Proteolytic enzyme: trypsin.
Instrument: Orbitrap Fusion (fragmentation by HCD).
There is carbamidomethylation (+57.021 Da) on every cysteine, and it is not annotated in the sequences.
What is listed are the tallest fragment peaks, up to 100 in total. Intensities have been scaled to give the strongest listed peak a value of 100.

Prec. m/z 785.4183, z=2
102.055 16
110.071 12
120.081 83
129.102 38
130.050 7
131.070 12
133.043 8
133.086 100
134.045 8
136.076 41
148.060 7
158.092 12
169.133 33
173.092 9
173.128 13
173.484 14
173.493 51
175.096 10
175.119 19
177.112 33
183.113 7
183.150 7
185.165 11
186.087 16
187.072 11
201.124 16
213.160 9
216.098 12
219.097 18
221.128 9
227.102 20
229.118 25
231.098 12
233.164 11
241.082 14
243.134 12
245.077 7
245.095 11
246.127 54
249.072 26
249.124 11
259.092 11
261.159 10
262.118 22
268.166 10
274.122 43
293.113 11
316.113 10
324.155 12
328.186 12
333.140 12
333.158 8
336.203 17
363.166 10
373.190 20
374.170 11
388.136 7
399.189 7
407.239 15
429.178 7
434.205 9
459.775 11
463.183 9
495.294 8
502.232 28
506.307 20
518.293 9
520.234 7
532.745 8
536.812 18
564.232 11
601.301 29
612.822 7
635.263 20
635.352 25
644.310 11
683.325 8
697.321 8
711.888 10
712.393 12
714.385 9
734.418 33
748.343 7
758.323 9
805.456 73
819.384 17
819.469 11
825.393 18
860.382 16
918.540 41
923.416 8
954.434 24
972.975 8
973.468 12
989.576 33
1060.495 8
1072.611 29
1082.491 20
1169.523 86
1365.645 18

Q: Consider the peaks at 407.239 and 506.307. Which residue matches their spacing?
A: The spacing of 99.068 matches valine (V), whose residue mass is 99.068.

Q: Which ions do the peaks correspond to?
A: imm(F) (120.081) | b8 (805.456) | b9 (918.540) | b7 (734.418) | b10 (989.576) | b11-H2O (1072.611) | b6 (635.352) | y6-NH3 (635.263) | b5 (506.307) | b11-H2O++ (536.812) | y2 (219.097) | y8-NH3 (819.384) | b3 (336.203) | imm(E) (102.055) | b4 (407.239) | imm(H) (110.071) | y3 (333.140) | b14++ M+1 (712.393) | internal-VEV (328.186) | y5-NH3 (564.232) | b9++ (459.775) | internal-TFN (363.166) | b14++ (711.888) | y3-NH3 (316.113) | y4-NH3 (463.183) | internal-ATFN (434.205) | b10++ (495.294) | internal-FNA (333.158) | y1 (148.060) | y7-NH3 (748.343) | y1-H2O (130.050)

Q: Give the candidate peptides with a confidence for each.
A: VVHAVEVALATFNAE [0.99]

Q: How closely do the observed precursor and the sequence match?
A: The theoretical value, m/z 785.4172, yields a relative error of +1.4 ppm.